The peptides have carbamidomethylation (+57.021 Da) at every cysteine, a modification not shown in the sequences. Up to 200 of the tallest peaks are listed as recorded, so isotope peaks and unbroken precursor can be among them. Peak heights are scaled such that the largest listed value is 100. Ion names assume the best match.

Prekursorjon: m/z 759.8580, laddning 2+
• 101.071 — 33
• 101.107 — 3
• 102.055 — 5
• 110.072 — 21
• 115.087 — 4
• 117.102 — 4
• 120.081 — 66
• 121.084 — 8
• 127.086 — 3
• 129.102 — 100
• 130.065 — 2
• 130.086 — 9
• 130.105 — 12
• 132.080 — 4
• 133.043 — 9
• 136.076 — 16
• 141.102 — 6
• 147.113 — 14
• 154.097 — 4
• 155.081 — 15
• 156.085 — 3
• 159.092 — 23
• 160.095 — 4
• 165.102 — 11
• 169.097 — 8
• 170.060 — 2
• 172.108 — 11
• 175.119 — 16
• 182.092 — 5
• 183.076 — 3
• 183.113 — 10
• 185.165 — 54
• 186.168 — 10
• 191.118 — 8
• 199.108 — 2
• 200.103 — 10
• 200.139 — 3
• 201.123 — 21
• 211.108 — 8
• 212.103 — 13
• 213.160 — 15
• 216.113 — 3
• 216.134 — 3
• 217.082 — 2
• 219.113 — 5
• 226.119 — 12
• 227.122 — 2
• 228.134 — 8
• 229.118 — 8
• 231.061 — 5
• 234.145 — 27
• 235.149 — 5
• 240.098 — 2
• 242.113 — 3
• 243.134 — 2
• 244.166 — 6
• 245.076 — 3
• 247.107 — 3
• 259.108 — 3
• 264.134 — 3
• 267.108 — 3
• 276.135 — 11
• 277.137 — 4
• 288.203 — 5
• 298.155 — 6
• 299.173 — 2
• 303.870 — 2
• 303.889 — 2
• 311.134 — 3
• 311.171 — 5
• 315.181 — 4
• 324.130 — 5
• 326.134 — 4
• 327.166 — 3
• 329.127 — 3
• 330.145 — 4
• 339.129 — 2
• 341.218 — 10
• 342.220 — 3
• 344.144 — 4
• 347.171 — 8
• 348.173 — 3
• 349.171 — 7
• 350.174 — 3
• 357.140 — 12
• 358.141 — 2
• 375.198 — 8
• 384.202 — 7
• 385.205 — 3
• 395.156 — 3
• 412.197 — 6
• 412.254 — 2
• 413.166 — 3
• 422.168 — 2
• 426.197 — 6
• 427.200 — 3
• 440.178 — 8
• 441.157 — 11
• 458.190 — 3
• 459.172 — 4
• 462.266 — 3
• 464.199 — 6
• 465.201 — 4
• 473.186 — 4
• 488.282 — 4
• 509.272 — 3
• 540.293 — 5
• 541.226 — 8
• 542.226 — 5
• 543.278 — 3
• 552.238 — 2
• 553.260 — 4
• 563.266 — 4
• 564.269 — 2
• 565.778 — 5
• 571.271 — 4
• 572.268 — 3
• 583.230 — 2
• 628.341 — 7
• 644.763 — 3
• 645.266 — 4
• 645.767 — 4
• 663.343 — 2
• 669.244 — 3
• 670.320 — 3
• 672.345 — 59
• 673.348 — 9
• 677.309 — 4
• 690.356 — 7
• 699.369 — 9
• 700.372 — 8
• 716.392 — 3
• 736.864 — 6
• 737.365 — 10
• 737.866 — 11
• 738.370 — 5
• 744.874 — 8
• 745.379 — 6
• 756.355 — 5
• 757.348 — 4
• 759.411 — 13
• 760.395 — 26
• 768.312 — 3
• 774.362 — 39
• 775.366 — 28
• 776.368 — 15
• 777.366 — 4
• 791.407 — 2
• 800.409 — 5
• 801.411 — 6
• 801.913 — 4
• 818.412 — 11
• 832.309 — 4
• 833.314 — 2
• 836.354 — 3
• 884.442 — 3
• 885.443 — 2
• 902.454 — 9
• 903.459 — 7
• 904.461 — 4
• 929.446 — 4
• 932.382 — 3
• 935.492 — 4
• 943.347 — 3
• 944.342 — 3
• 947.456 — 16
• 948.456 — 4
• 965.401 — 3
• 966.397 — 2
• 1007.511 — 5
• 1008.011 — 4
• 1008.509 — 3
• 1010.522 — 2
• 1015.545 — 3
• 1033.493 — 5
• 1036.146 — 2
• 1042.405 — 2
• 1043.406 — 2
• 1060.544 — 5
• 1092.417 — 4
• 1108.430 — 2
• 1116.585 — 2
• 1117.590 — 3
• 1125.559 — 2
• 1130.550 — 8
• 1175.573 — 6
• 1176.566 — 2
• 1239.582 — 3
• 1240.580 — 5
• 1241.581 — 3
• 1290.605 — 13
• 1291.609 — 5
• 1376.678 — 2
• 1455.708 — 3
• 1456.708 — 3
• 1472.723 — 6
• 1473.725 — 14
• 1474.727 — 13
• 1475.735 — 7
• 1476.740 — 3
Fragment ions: 672.345 y5-18, 101.071 immonium Q, 159.092 immonium W, 201.123 a2, 947.456 y7, 175.119 y1, 1290.605 y10, 441.157 b4-18, 818.412 y6, 673.348 y5-18 M+1, 375.198 y3, 211.108 b2-18, 229.118 b2, 690.356 y5, 1175.573 y9, 1060.544 y8, 800.409 y6-18, 1291.609 y10 M+1, 102.055 a1, 929.446 y7-18, 488.282 y4, 160.095 immonium W M+1, 326.134 b3-18, 473.186 internal DDLE, 459.172 b4, 948.456 y7 M+1, 344.144 b3
Putative peptide: EVDDLEQW(+15.99)IAER, 90%
Chemical formula: C65H99N17O25; Theoretical neutral mass: 1517.6998 Da; Precursor mass error: +1.1 ppm; Backbone bonds with an ion: 9 of 11; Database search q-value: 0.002; Protein: Spectrin beta chain, non-erythrocytic 1 (SPTBN1, Q01082); Residues: 1706-1717; Organism: Homo sapiens; Order taken from the database: E1-V2, A10-E11

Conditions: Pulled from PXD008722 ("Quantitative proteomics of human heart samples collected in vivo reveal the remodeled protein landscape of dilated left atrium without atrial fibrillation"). The sample under study is from Homo sapiens. Digestion: trypsin. Fragmentation: HCD; instrument: Q Exactive.